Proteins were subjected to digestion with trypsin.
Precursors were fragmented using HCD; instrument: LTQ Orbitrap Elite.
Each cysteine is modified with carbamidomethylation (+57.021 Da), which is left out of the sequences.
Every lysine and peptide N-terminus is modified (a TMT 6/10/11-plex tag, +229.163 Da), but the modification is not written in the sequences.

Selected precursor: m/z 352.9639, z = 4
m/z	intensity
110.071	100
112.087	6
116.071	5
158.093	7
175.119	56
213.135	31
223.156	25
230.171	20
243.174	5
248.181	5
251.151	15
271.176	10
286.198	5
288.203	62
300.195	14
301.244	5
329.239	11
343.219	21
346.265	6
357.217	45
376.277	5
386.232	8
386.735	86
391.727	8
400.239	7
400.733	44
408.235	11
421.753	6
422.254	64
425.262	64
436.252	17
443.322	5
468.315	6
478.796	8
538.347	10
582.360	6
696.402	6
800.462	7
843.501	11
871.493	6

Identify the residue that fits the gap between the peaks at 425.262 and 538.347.
Taking the difference yields 113.085, in agreement with leucine or isoleucine (L/I), residue mass 113.084.

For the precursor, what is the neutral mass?
1407.826 Da, where the mass equals 4 times (m/z − 1.00728).

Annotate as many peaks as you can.
y1 = 175.119; y2 = 288.203; y3 = 425.262; y3²⁺ = 213.135; y4 = 538.347; b1 = 329.239; b2²⁺ = 243.174; b3²⁺ = 300.195; b4²⁺ = 357.217; b5 = 800.462; b5²⁺ = 400.733; b6 = 871.493; b6²⁺ = 436.252; y1-NH3 = 158.093; y2-NH3 = 271.176; y3-NH3 = 408.235; b2-NH3 = 468.315; b3-NH3 = 582.360; b5-H2O²⁺ = 391.727; a1 = 301.244; a6 = 843.501; int(IH-CO) = 223.156; int(IH) = 251.151; immonium H = 110.071; immonium R-NH3 = 112.087; tag ion = 230.171

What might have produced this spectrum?
VRNNSAIHIR (prob. 99%)

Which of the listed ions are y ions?
y1, y2, y3 and y4.

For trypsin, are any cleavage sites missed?
The peptide has 1, after R2.

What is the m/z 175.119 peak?
The signal at m/z 175.119 corresponds to y1, namely the last residue (R), charge 1+.

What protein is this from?
Ribonuclease P protein subunit p20 (Pop7, Q9DCH2), residues 124 to 133.